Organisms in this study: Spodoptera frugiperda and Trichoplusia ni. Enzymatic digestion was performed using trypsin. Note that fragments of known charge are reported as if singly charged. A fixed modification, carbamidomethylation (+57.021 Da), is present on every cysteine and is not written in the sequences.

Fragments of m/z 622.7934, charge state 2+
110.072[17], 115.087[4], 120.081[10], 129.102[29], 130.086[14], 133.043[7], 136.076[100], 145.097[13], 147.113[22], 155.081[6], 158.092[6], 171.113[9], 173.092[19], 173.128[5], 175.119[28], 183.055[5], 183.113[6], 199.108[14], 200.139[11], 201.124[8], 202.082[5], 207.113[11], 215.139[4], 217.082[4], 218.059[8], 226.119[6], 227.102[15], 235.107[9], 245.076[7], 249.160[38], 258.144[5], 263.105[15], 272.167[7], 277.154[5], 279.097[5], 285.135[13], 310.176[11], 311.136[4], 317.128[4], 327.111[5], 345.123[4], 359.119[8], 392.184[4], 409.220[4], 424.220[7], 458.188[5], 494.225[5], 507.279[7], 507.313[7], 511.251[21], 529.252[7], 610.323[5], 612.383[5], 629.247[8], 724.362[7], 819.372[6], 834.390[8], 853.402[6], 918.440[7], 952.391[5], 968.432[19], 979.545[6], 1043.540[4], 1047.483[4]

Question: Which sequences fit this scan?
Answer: LYDENVSNYK, very high

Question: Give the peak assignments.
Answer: y1-H2O+ (129.10); y1-NH3+ (130.09); imm. Y (136.08); y1+ (147.11); a2+ (249.16); b2+ (277.15); y2+ (310.18); int(DEN) (359.12); b3+ (392.18); y3+ (424.22); int(DENV) (458.19); y4-NH3+ (494.23); y4+ (511.25); y5+ (610.32); y6+ (724.36); y7+ (853.40); y8+ (968.43)

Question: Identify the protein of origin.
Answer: Protein arginine N-methyltransferase 9 (LOC118262436, A0A9R0CUD3, Spodoptera frugiperda), residues 597 to 606 (other genes whose proteins hold it: 1).

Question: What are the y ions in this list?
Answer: y1, y2, y3, y4, y5, y6, y7 and y8.

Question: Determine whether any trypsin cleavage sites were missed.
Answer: Count: 0.

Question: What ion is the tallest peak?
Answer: The ion at m/z 136.076 is imm. Y, corresponding to the immonium ion of tyrosine.